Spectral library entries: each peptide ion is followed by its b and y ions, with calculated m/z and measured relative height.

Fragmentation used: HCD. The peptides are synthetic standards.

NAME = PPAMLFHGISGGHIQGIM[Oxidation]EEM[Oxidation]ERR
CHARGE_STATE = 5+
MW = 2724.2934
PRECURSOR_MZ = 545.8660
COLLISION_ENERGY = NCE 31
m/z	relative abundance	assignment
583.295	100	b12++
657.343	96	b6
651.824	86	b13++
655.795	84	y10++
426.215	80	b8++
166.114	76	y2++
644.640	75	y17+++
587.938	64	y15+++
397.705	59	b7++
510.274	52	b5
690.327	51	y18+++
175.119	50	y1
712.337	44	y11++
881.404	37	y15++
434.885	37	b13+++
397.190	30	b4
534.273	25	b16+++
739.349	23	y19+++
966.457	22	y17++
368.674	21	y5++
515.266	20	b15+++
304.153	20	y4++
331.220	20	y2
526.273	19	b10++
482.757	19	b9++
554.784	19	b11++
266.150	18	b3
607.298	18	y4
820.724	16	y21+++
475.227	16	y11+++
837.888	15	y14++
844.403	15	y22+++
663.994	15	b19+++
1165.582	13	b12
195.113	13	b2
851.423	12	b8
794.402	12	b7
809.377	11	y13++
625.633	9	y16+++
558.928	8	y14+++
857.448	8	b17++
472.580	5	b14+++
460.263	5	y3

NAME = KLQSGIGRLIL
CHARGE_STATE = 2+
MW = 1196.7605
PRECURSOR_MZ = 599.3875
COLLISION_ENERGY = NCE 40
m/z	relative abundance	assignment
956.589	100	y9
828.530	91	y8
1069.673	62	y10
741.498	42	y7
571.393	24	y5
242.186	17	b2
420.756	10	b8++
370.245	8	b3
684.477	7	y6
132.102	6	y1
245.186	4	y2
477.298	3	b9++
514.371	3	y4
533.840	2	b10++
840.505	2	b8
457.277	2	b4

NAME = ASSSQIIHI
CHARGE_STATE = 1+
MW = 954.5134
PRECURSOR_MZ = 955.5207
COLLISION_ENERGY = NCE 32
m/z	relative abundance	assignment
269.161	100	y2
574.283	35	b6
461.199	29	b5
382.245	20	y3
824.426	15	b8
687.367	7	b7
495.329	4	y4
333.140	4	b4

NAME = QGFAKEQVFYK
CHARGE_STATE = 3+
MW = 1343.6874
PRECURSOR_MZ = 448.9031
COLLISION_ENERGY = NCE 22
m/z	relative abundance	assignment
506.777	100	y8++
471.258	96	y7++
457.245	88	y3
608.822	50	y10++
580.311	46	y9++
556.313	40	y4
310.176	27	y2
147.113	20	y1
661.330	17	b6
813.414	12	y6
684.372	9	y5
599.798	8	b10++
229.126	7	y3++
186.087	5	b2
278.660	5	y4++
407.211	4	y6++
331.169	4	b6++
444.732	4	b8++
333.156	3	b3
342.689	3	y5++
518.267	3	b9++
404.193	2	b4
941.509	2	y7
395.198	1	b7++
1012.546	1	y8

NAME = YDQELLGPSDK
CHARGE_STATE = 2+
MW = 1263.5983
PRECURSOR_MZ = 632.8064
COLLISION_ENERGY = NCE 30
m/z	relative abundance	assignment
503.246	100	y5
616.330	59	y6
729.414	36	y7
147.113	35	y1
858.457	33	y8
446.225	30	y4
1101.542	22	y10
279.098	20	b2
986.515	18	y9
407.156	16	b3
536.199	16	b4
262.140	7	y2
649.283	6	b5

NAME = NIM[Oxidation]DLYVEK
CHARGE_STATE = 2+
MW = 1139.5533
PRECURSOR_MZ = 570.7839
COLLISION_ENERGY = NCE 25
m/z	relative abundance	assignment
913.434	100	y7
228.134	32	b2
513.762	30	y8++
766.398	30	y6
538.287	12	y4
276.155	10	y2
375.224	9	y3
651.371	9	y5
147.113	7	y1
375.170	7	b3
457.220	6	y7++
490.197	4	b4
603.281	4	b5
865.412	2	b7
1026.518	1	y8
994.455	1	b8

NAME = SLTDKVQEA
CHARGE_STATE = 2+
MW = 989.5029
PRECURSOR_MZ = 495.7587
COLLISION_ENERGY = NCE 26
m/z	relative abundance	assignment
790.394	100	y7
201.123	53	b2
689.346	16	y6
772.420	16	b7
219.098	7	y2
644.361	6	b6
347.156	6	y3
302.171	5	b3
395.701	5	y7++
574.320	5	y5
345.177	5	y6++
901.463	3	b8
451.235	3	b8++
545.293	2	b5
446.225	2	y4
452.243	2	y8++
417.198	1	b4
903.478	1	y8
322.684	1	b6++

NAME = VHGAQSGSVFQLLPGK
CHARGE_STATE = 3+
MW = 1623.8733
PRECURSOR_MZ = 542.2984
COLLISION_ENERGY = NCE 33
m/z	relative abundance	assignment
301.187	100	y3
823.406	21	b9
724.337	18	b8
802.482	17	y7
414.271	17	y4
147.113	16	y1
204.134	16	y2
527.355	14	y5
637.305	9	b7
655.414	9	y6
493.252	7	b5
237.135	7	b2
401.745	5	y7++
970.474	5	b10
1098.533	5	b11
365.193	4	b4
362.672	4	b8++
294.156	2	b3

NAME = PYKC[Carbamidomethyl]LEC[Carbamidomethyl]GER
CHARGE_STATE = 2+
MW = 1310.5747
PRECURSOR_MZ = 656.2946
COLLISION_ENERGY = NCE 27
m/z	relative abundance	assignment
923.371	100	y7
526.237	100	y8++
1051.466	54	y8
607.768	52	y9++
763.340	34	y6
261.123	27	b2
650.256	23	y5
389.218	18	b3
521.214	18	y4
549.249	14	b4
1214.529	10	y9
175.119	5	y1
791.376	5	b6
1137.470	4	b9
662.333	4	b5
361.183	3	y3

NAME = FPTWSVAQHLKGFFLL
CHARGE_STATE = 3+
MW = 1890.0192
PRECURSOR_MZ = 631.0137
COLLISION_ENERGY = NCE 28
m/z	relative abundance	assignment
823.928	100	b14++
132.102	68	y1
750.393	49	b13++
245.128	43	b2
880.470	41	b15++
245.186	38	y2
872.483	18	y15++
346.176	17	b3
676.859	16	b12++
680.393	13	y12++
773.432	13	y13++
718.356	12	b6
974.582	11	y8
917.452	11	b8
789.393	10	b7
527.759	8	b9++
1167.595	8	b10
837.523	7	y7
648.348	5	b11++
724.439	5	y6
1272.746	5	y11

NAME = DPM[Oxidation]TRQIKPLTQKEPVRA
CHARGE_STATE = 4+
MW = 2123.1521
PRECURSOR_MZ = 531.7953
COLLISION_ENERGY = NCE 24
m/z	relative abundance	assignment
442.277	100	y4
561.635	94	b14+++
571.320	48	y5
569.833	44	y10++
777.427	30	b13++
713.380	17	b12++
493.758	16	b8++
518.620	14	b13+++
246.156	14	y2
699.415	13	y6
221.642	13	y4++
638.031	12	y16+++
649.350	12	b11++
350.211	12	y6++
633.880	11	y11++
858.414	10	b7
589.020	9	y15+++
373.169	7	b6++

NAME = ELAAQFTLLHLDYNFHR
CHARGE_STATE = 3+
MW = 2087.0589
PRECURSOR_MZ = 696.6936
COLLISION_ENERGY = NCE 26
m/z	relative abundance	assignment
788.407	100	y12++
923.473	84	y15++
852.436	53	y13++
887.955	50	y14++
714.873	37	y11++
243.134	19	b2
664.349	12	y10++
1101.522	12	y8
551.265	10	y8++
964.464	10	y7
888.951	10	b15++
314.171	10	b3
851.379	9	y6
607.807	9	y9++
736.353	7	y5
1214.607	4	y9
175.119	4	y1
573.289	3	y4
385.208	2	b4
459.246	2	y3
312.178	2	y2
368.680	2	y5++
980.015	2	y16++
513.267	1	b5
1327.691	1	y10
482.735	1	y7++